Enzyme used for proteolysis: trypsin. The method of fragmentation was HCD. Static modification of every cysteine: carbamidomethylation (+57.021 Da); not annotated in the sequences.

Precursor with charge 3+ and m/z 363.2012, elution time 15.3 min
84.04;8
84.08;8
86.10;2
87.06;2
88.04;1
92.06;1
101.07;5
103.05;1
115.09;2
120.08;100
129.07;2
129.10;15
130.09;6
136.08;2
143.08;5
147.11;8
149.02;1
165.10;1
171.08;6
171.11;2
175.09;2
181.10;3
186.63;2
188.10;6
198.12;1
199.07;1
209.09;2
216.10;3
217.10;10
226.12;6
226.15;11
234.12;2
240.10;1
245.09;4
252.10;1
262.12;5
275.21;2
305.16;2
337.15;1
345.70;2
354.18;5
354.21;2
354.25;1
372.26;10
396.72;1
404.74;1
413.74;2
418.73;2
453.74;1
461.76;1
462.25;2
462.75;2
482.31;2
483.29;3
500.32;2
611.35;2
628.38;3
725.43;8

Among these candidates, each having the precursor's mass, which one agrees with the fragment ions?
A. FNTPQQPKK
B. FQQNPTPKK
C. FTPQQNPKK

FNTPQQPKK (A).

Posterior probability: 99%
Fragment assignments: imm F (120.08), y1-H2O (129.10), internal-PK (226.15), y3 (372.26), imm Q-NH3 (84.04), y1 (147.11), imm K-NH3 (84.08), y6 (725.43), internal-NT-CO (188.10), internal-PQ (226.12), y1-NH3 (130.09), b2 (262.12), internal-PQQ (354.18), imm Q (101.07), b2-NH3 (245.09), internal-NT (216.10), y4-NH3 (483.29), y5 (628.38), y7²⁺ (413.74), y5-NH3 (611.35), y8-NH3²⁺+i (462.75), y3²⁺ (186.63), y4-H2O (482.31), y2 (275.21), internal-QPK (354.21), y8-NH3²⁺ (462.25), a2 (234.12), imm N (87.06), y4 (500.32), internal-PQ-CO (198.12), y7-H2O²⁺ (404.74), y8-H2O²⁺ (461.76), y3-H2O (354.25)